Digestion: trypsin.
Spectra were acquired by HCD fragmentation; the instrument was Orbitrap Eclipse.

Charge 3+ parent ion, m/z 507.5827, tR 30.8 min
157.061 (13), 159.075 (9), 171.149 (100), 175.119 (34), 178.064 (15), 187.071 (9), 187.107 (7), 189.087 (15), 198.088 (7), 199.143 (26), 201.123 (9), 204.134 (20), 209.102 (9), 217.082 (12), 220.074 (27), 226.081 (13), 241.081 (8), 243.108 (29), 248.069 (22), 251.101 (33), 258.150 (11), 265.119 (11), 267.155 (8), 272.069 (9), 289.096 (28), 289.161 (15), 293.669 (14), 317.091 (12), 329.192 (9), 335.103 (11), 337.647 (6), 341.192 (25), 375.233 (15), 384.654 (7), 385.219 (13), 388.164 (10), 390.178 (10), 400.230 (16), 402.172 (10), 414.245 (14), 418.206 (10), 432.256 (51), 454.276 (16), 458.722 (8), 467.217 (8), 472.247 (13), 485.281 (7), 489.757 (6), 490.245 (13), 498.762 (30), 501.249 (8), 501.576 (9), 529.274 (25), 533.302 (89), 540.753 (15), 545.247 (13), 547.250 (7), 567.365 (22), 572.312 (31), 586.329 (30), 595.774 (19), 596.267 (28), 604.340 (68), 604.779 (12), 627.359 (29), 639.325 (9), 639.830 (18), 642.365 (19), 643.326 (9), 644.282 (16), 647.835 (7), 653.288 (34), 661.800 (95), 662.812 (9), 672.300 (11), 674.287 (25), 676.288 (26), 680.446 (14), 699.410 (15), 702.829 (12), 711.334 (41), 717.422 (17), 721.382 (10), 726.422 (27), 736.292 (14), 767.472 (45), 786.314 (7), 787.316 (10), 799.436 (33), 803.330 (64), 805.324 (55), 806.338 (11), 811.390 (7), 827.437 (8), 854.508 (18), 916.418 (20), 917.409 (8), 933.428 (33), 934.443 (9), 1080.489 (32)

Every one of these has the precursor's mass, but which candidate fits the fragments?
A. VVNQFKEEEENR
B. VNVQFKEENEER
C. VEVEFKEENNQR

Answer: A

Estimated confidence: confident, 99%
Peak labels: a2 at 171.15 | y10++ at 661.80 | y6 at 805.32 | y11++ at 711.33 | y1 at 175.12 | y10-NH3++ at 653.29 | y7 at 933.43 | y8 at 1080.49 | y9-NH3++ at 596.27 | b2 at 199.14 | y5 at 676.29 | y9-H2O++ at 595.77 | y2 at 289.16 | y8++ at 540.75 | y9++ at 604.78 | y11-NH3++ at 702.83 | y4-H2O++ at 265.12 | y6-H2O at 787.32 | y3 at 418.21 | int NQF at 390.18 | p-H2O+++ at 501.58 | y7++ at 467.22 | b7-H2O at 827.44 | y4 at 547.25
Looks chimeric with: C(cam)SSILLHGK, 2+, precursor 507.77. Ions: y2 at 204.13 | b2 at 248.07 | b3 at 335.10 | y3 at 341.19 | y4 at 454.28 | y6 at 680.45 | y7 at 767.47 | y8 at 854.51